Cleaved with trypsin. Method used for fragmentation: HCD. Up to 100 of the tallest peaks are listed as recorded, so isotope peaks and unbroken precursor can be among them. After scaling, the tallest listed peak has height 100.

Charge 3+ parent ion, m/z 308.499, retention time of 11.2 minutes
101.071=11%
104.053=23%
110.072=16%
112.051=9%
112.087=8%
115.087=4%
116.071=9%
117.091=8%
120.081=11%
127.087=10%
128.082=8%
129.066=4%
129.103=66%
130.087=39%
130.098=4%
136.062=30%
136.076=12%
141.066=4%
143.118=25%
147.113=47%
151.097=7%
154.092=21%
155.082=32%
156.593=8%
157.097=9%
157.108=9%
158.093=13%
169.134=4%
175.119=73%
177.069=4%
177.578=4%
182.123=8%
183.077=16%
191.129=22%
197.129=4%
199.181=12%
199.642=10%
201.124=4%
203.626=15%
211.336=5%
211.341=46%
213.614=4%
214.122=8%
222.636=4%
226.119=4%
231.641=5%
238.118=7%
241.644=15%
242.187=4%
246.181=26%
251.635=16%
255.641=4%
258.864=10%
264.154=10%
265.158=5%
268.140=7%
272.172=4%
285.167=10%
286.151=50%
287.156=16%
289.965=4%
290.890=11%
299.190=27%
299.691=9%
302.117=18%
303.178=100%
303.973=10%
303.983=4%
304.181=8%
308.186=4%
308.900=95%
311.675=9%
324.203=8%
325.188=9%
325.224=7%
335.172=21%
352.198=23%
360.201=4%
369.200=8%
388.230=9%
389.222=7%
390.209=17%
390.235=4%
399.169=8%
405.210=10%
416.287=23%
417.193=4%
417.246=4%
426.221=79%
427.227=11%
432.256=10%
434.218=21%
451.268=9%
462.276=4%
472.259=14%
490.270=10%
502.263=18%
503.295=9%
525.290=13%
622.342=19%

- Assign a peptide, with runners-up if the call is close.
  KLM[+15.9949]TMQR
Estimated confidence: 0.99
Also possible: none

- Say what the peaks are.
  303.178 (y2), 175.119 (y1), 286.151 (y2-17), 104.053 (Imm-M), 434.218 (y3), 287.156 (y2-17 13C), 472.259 (b4-18), 158.093 (y1-17), 101.071 (Imm-Q), 285.167 (y2-18), 490.270 (b4), 157.108 (y1-18), 112.087 (Imm-R-17), 304.181 (y2 13C), 389.222 (b3), 325.224 (b3-64), 268.140 (y4^2), 417.193 (y3-17), 462.276 (a4), 242.187 (b2)

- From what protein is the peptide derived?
  Heterogeneous nuclear ribonucleoprotein H2 (Hnrnph2, P70333), residues 200 to 206.

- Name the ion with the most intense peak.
  m/z 303.178 is due to y2, that is, the last 2 residues (QR), charge 1+.

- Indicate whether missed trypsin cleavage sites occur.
  Missed cleavages: 1; C-terminal to K1.

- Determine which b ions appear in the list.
  b2, b3 and b4.